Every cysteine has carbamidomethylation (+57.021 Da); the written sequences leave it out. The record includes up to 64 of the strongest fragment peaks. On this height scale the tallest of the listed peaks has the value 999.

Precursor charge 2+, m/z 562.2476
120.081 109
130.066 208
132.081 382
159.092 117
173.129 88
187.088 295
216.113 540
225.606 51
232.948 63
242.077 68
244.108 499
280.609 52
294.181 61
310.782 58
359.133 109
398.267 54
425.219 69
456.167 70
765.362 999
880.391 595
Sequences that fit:
* GWDPNEMFK (highly likely)
Modifications: none | Elemental formula: C51H70N12O15S | Theoretical neutral mass: 1122.4804 Da | Error: +0.2 ppm | Bond coverage: 4 of 8 | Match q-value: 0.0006 | Protein: Ataxin-2-like protein (ATXN2L, Q8WWM7) | Residues: 250-258 | Precursor neutral mass: 1122.481 Da | Peptide ends: one end was not made by the enzyme | Residues the ladder does not order: G1-W2, P4-E6, F8-K9
Fragment annotation:
immonium F 120.081
immonium W 159.092
a2 216.113
b2 244.108
y2 294.181
b3 359.133
y3 425.219
y6 765.362
y7 880.391

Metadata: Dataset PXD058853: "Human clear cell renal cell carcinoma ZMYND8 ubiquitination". Organism of origin: Homo sapiens. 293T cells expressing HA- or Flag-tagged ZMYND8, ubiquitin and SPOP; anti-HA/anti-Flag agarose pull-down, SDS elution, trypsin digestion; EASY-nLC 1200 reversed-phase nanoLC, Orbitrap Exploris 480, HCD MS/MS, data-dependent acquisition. Peptides were produced with trypsin as the protease. Multiply charged fragments may be listed at their singly charged m/z, since the data were charge-deconvoluted.